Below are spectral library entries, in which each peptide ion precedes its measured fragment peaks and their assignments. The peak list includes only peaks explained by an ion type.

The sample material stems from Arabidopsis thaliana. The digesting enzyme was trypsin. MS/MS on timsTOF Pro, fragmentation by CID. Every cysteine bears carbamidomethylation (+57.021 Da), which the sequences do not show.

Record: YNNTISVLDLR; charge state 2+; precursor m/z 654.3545
(392.161;8)[b3] (403.236;5)[y3] (476.180;7)[b4-NH3] (499.293;7)[y4-NH3] (516.326;13)[y4] (563.822;9)[y10-H2O²⁺] (615.390;39)[y5] (702.427;100)[y6] (815.514;61)[y7] (916.561;26)[y8]
(1030.601;7)[y9]
Confidence: 0.99

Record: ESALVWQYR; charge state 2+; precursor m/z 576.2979
(288.122;3)[b3] (338.188;3)[y2] (371.231;7)[internal-SALV] (383.204;6)[b4-H2O] (449.213;4)[y3-NH3] (466.249;9)[y3] (482.263;3)[b5-H2O] (502.778;4)[y8-H2O²⁺] (567.291;3)[prec-H2O²⁺] (635.298;4)[y4-NH3]
(652.328;100)[y4] (751.398;46)[y5] (864.484;31)[y6] (935.522;8)[y7] (1022.541;3)[y8]
Confidence: 0.99